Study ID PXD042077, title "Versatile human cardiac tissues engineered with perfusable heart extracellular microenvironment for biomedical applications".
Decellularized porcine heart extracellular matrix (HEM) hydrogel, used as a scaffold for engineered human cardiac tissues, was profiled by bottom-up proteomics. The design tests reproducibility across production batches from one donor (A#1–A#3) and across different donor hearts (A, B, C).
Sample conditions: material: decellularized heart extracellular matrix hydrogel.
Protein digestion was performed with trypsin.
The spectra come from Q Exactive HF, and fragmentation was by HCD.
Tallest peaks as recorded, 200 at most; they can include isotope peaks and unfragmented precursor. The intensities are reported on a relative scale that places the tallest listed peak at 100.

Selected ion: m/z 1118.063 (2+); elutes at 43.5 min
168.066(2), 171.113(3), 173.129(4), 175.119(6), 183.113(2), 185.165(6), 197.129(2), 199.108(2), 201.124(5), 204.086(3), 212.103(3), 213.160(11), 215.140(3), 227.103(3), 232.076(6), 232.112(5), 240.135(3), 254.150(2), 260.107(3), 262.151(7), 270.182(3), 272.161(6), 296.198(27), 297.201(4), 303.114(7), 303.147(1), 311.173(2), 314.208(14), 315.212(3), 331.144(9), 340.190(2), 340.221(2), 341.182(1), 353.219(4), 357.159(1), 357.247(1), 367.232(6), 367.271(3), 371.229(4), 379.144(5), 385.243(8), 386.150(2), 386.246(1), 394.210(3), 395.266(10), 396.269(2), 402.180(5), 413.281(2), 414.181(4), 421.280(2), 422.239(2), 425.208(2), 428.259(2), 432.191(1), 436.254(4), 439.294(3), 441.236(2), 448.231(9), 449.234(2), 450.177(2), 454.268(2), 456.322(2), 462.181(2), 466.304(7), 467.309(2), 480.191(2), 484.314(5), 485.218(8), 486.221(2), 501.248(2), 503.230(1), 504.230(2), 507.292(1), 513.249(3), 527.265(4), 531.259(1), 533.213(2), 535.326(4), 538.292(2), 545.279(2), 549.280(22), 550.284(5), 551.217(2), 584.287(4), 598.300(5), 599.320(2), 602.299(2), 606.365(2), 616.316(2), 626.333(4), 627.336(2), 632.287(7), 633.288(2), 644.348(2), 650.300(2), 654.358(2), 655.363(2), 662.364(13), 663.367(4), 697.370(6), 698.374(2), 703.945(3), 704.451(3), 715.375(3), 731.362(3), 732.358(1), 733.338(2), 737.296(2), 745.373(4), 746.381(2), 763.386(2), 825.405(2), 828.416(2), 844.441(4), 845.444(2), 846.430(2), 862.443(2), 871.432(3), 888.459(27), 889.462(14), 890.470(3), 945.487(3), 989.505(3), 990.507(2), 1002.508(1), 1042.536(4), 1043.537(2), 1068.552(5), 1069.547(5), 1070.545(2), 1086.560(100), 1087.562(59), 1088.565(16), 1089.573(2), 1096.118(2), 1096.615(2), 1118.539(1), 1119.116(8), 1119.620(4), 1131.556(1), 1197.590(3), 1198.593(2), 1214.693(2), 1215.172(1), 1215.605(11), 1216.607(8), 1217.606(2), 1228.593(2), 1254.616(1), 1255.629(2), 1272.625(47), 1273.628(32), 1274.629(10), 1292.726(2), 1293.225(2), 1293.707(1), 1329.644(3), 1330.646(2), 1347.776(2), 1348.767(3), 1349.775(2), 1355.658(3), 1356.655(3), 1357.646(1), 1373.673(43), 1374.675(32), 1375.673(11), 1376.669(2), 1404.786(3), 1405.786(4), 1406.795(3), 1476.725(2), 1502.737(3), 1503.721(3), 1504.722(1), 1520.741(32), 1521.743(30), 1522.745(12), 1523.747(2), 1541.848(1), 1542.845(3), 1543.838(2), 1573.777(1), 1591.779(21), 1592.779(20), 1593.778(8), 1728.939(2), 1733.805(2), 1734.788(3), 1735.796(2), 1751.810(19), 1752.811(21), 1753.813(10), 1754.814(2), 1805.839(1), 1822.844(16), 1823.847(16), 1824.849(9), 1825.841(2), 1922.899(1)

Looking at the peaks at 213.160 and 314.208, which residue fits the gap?
The two peaks differ by 101.048; this matches threonine (T), residue mass 101.048.

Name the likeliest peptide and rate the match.
1. VLTVAC[Carbamidomethyl]AFTGEPTPEITWSR [very high]

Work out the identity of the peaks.
175.119 y1
262.151 y2
448.231 y3
549.280 y4
662.364 y5
888.459 y7
989.505 y8
1086.560 y9
1215.605 y10
1272.625 y11
1373.673 y12
1520.741 y13
1591.779 y14
1751.810 y15
1822.844 y16
213.160 b2
314.208 b3
413.281 b4
484.314 b5
644.348 b6
715.375 b7
862.443 b8
871.432 y7-NH3
1068.552 y9-H2O
1197.590 y10-H2O
1254.616 y11-H2O
1355.658 y12-H2O
1356.655 y12-NH3
1502.737 y13-H2O
1503.721 y13-NH3
1733.805 y15-H2O
1734.788 y15-NH3
296.198 b3-H2O
395.266 b4-H2O
466.304 b5-H2O
626.333 b6-H2O
697.370 b7-H2O
844.441 b8-H2O
945.487 b9-H2O
1002.508 b10-H2O
1131.556 b11-H2O
1329.644 b13-H2O
185.165 a2
456.322 a5
171.113 internal-VA
173.129 internal-TV-CO
183.113 internal-TV-H2O
197.129 internal-LT-H2O
199.108 internal-PT
201.124 internal-TV
215.140 internal-LT
227.103 internal-EP
232.076 internal-AC[Carbamidomethyl]
254.150 internal-TVA-H2O
272.161 internal-TVA
303.114 internal-AC[Carbamidomethyl]A
340.190 internal-PEI
379.144 internal-C[Carbamidomethyl]AF
385.243 internal-LTVA
402.180 internal-VAC[Carbamidomethyl]A
432.191 internal-TVAC[Carbamidomethyl]
441.236 internal-TPEI
480.191 internal-C[Carbamidomethyl]AFT
538.292 internal-PTPEI
297.201 b3-H2O+i
315.212 b3+i
386.246 internal-LTVA+i
396.269 b4-H2O+i
449.234 y3+i
467.309 b5-H2O+i
550.284 y4+i
627.336 b6-H2O+i
663.367 y5+i
698.374 b7-H2O+i
845.444 b8-H2O+i
889.462 y7+i
890.470 y7+2i
990.507 y8+i
1069.547 y9-H2O+i
1070.545 y9-H2O+2i
1087.562 y9+i
1088.565 y9+2i
1089.573 y9+3i
1198.593 y10-H2O+i
1216.607 y10+i
1217.606 y10+2i
1255.629 y11-H2O+i
1273.628 y11+i
1274.629 y11+2i
1330.646 b13-H2O+i
1374.675 y12+i
1375.673 y12+2i
1376.669 y12+3i
1504.722 y13-NH3+i
1521.743 y13+i
1522.745 y13+2i
1523.747 y13+3i
1592.779 y14+i
1593.778 y14+2i
1735.796 y15-NH3+i
1752.811 y15+i
1753.813 y15+2i
1754.814 y15+3i
1823.847 y16+i
1824.849 y16+2i
1825.841 y16+3i
Likely co-fragmented peptide: C[Carbamidomethyl]VASNAYGVAQSVVTLSVHGPPTVSVLPEGPVR, 3+, precursor 1116.59. Ions: b2 260.107, b3 331.144, y4 428.259, y6 654.358, y14 1404.786, y15 1541.848